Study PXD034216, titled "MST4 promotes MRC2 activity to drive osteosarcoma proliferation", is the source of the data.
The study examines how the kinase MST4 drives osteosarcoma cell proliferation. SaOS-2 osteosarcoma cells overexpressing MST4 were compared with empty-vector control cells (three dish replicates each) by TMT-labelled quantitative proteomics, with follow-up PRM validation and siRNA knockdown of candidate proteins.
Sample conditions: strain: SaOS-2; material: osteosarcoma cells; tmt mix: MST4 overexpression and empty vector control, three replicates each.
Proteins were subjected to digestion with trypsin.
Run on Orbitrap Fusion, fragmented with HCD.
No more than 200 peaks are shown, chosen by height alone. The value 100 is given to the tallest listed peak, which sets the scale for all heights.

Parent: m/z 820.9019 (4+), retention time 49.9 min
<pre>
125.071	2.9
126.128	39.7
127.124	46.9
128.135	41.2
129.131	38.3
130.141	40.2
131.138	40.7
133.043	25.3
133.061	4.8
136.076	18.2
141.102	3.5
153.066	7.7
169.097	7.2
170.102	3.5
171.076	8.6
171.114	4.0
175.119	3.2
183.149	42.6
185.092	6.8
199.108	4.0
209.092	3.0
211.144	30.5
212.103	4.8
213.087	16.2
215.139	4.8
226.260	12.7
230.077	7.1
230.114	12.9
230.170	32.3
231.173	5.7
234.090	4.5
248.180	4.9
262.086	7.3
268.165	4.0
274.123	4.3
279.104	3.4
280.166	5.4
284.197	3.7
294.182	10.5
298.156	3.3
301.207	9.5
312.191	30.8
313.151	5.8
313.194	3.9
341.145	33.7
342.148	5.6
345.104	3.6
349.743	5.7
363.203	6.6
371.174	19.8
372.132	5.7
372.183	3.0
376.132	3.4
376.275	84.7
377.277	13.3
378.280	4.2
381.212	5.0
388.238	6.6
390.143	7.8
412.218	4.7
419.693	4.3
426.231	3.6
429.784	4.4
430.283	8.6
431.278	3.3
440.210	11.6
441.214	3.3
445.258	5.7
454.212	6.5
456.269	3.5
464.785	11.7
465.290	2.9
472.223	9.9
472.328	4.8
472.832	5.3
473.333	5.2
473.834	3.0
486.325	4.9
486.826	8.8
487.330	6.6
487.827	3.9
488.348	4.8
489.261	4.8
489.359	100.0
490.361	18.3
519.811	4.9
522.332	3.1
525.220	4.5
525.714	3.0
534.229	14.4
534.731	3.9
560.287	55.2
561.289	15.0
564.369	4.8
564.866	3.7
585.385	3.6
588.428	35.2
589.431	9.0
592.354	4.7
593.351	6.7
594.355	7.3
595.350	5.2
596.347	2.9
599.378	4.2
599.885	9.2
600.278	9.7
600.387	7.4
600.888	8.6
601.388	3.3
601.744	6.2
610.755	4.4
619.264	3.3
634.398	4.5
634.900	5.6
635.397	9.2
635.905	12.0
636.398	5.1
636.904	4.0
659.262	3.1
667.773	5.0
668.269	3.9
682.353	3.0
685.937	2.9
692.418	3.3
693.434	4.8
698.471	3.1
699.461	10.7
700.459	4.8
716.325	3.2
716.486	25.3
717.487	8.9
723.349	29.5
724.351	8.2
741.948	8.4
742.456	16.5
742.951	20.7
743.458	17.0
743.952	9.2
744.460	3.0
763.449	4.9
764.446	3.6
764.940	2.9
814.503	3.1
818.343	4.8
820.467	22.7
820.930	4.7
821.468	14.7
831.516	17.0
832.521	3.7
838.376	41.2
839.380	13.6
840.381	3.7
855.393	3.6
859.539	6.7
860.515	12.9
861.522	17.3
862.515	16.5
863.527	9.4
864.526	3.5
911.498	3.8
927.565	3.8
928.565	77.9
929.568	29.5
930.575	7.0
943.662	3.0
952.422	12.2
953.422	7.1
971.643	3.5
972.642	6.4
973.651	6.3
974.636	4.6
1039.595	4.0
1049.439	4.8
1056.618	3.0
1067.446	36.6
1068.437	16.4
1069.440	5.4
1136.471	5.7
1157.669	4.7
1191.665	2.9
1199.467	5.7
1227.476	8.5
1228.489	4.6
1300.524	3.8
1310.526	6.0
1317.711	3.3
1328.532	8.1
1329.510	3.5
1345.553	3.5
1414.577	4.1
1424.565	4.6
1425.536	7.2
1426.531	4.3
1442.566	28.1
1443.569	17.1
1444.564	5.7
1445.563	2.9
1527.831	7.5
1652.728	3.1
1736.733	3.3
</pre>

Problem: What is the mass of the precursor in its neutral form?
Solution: It is 3279.578 Da, since (m/z − 1.00728) × 4 gives that value.

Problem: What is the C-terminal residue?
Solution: Lysine (K)

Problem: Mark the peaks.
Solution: 489.359 is y(2); 376.275 is y(1); 928.565 is y(6); 560.287 is b(4); 127.124 is reporter; 183.149 is PI-CO internal; 128.135 is reporter; 838.376 is b(6); 131.138 is reporter; 130.141 is reporter; 126.128 is reporter; 129.131 is reporter; 1067.446 is b(8); 588.428 is y(3); 341.145 is QPD internal; 230.170 is whole tag; 312.191 is PIT internal; 211.144 is PI internal; 723.349 is b(5); 929.568 is y(6) iso1; 1442.566 is b(11); 133.043 is immonium C(cam); 716.486 is y(4); 371.174 is PLC[Carbamidomethyl] internal; 490.361 is y(2) iso1; 136.076 is immonium Y; 1443.569 is b(11) iso1; 831.516 is y(5); 213.087 is PD internal; 561.289 is b(4) iso1; 839.380 is b(6) iso1; 377.277 is y(1) iso1; 230.114 is TQ internal; 952.422 is b(7); 464.785 is y(6)(2+); 440.210 is PDQV internal; 699.461 is y(4)-NH3; 294.182 is PIT-H2O internal; 472.223 is TPLC[Carbamidomethyl] internal; 600.278 is PLC[Carbamidomethyl]TQ internal; 301.207 is b(1); 589.431 is y(3) iso1; 717.487 is y(4) iso1; 1227.476 is b(9); 724.351 is b(5) iso1; 1328.532 is b(10); 390.143 is C[Carbamidomethyl]TQ internal; 1527.831 is y(11); 262.086 is C[Carbamidomethyl]T internal; 1425.536 is b(11)-NH3; 230.077 is DN internal; 953.422 is b(7) iso1; 930.575 is y(6) iso2; 185.092 is PD-CO internal; 388.238 is b(2); 313.151 is TNP internal; 372.132 is C[Carbamidomethyl]TQ-H2O internal; 231.173 is whole tag iso1; 1444.564 is b(11) iso2; 445.258 is b(3); 342.148 is QPD internal iso1; 519.811 is y(7)-H2O(2+); 472.328 is y(2)-NH3; 1049.439 is b(8)-H2O; 700.459 is y(4)-NH3 iso1; 212.103 is NP internal; 215.139 is IT internal; 1157.669 is y(8); 1228.489 is b(9) iso1; 1424.565 is b(11)-H2O; 234.090 is C[Carbamidomethyl]T-CO internal; 1426.531 is b(11)-NH3 iso1; 274.123 is LC[Carbamidomethyl] internal; 378.280 is y(1) iso2; 1414.577 is a(11); 1039.595 is y(7)-NH3; 171.114 is TP-CO internal; 199.108 is TP internal; 313.194 is PIT internal iso1; 911.498 is y(14)-NH3(2+); 1300.524 is a(10); 840.381 is b(6) iso2; 832.521 is y(5) iso1; 426.231 is TNPI internal; 345.104 is DND internal; 456.269 is y(6)-NH3(2+); 441.214 is PDQV internal iso1; 1317.711 is y(9); 1736.733 is b(14)-NH3; 698.471 is y(4)-H2O; 1056.618 is y(7); 682.353 is PITPLC[Carbamidomethyl] internal; 465.290 is y(6)(2+) iso1; 1445.563 is b(11) iso3

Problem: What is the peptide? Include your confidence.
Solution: [TMT6plex]-ASGDYDNDC[Carbamidomethyl]TNPITPLC[Carbamidomethyl]TQPDQVIK[TMT6plex] (secure)

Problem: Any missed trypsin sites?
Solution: No missed sites.